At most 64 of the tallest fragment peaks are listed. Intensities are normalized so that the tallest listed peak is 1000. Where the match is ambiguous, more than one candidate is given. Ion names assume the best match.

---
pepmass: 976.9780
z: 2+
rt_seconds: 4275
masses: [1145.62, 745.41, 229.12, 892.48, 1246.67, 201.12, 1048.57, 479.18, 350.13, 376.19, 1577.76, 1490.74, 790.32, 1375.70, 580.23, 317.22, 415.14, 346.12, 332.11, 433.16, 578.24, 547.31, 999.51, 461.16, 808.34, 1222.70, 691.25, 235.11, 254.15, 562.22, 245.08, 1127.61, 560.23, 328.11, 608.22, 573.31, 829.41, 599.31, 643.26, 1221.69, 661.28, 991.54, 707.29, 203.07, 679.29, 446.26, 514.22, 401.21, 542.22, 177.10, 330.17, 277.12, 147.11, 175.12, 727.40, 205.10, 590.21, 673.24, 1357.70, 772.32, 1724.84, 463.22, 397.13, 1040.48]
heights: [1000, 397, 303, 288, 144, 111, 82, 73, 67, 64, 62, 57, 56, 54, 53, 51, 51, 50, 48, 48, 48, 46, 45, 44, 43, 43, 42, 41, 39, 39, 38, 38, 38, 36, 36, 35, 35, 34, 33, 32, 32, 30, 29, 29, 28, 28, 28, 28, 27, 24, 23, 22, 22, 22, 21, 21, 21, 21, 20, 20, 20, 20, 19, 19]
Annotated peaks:
| m/z | ion |
|---|---|
| 1145.62 | y(11) |
| 745.41 | y(7) |
| 229.12 | b(2) |
| 892.48 | y(8) |
| 1246.67 | y(12) |
| 201.12 | a(2) |
| 1048.57 | y(10) |
| 479.18 | int(EFSD) |
| 350.13 | int(FSD) |
| 376.19 | b(3) |
| 1577.76 | y(15) |
| 1490.74 | y(14) |
| 790.32 | b(7)-H2O |
| 1375.70 | y(13) |
| 317.22 | y(3) |
| 346.12 | int(DET) |
| 332.11 | int(SDE) |
| 433.16 | int(SDET) |
| 578.24 | b(5) |
| 547.31 | y(5) |
| 808.34 | b(7) |
| 235.11 | int(FS) |
| 254.15 | int(PGV) |
| 245.08 | int(DE) |
| 1127.61 | y(11)-H2O |
| 560.23 | b(5)-H2O |
| 328.11 | int(DET-H2O) |
| 573.31 | y(11)++ |
| 599.31 | int(PTTEGL) |
| 991.54 | y(9) |
| 707.29 | b(6) |
| 203.07 | int(SD) |
| 679.29 | a(6) |
| 446.26 | y(4) |
| 277.12 | int(EF) |
| 147.11 | y(1) |
| 727.40 | y(7)-H2O |
| 1357.70 | y(13)-H2O |
| 1724.84 | y(16) |
| 463.22 | b(4) |
Match: VEFSDETPGVFPTTEGLK
Reliability: 0.99
Modified residues: none | Monoisotopic mass: 1951.9415 Da | Precursor mass error: -0.0 ppm | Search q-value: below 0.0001 | Protein: Lipoprotein (MXAN_1162, Q1DD51) | Protein positions: 353-370 | Taxon: Myxococcus xanthus | Neutral mass: 1951.941 Da | Residues whose order the peaks leave open: V1-E2, P12-T13, G16-L17

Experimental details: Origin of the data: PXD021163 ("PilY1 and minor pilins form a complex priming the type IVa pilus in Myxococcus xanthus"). The sample under study is from Myxococcus xanthus DK 1622. Enzyme: trypsin. Instrument | Q Exactive.